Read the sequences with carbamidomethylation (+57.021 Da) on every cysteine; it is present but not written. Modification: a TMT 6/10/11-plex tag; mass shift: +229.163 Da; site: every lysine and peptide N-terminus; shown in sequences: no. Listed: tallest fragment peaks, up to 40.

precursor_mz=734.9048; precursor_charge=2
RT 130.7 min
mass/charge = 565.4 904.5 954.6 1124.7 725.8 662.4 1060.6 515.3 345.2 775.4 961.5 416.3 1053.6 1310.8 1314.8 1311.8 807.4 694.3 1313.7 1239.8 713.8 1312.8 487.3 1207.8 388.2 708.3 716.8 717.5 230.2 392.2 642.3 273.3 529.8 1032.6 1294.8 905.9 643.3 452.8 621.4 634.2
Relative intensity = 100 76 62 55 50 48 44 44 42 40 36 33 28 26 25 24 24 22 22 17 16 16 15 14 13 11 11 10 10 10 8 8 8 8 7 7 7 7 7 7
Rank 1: DAVFLEGVFSR (confidence 99%)
Mods: only the fixed ones | Mass error: +1.8 ppm | Share of listed intensity explained: 76% | Source protein: UDP-glucose 4-epimerase (PAPYR_701, A0ABQ8UY48) | Observed mass: 1467.795 Da | Stretches of unproven order: none
Explained peaks: 345.2 [b1], 388.2 [a2], 392.2 [y3-NH3], 416.3 [b2], 487.3 [a3], 515.3 [b3], 565.4 [y5], 662.4 [b4], 694.3 [y6], 725.8 [precursor-H2O^2+], 775.4 [b5], 807.4 [y7], 904.5 [b6], 954.6 [y8], 961.5 [b7], 1032.6 [a8], 1053.6 [y9], 1060.6 [b8], 1124.7 [y10], 1207.8 [b9], 1294.8 [b10]

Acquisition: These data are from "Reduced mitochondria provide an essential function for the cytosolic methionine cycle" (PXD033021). Origin (species): Paratrimastix pyriformis. Conditions of this sample: material: cells; tmt channels: differential centrifugation subcellular fractions (LOPIT). Digestion protease: trypsin. Fragment spectra were generated by CID and measured on Orbitrap Fusion. Fragment masses are of low resolution, good to about 0.5 m/z.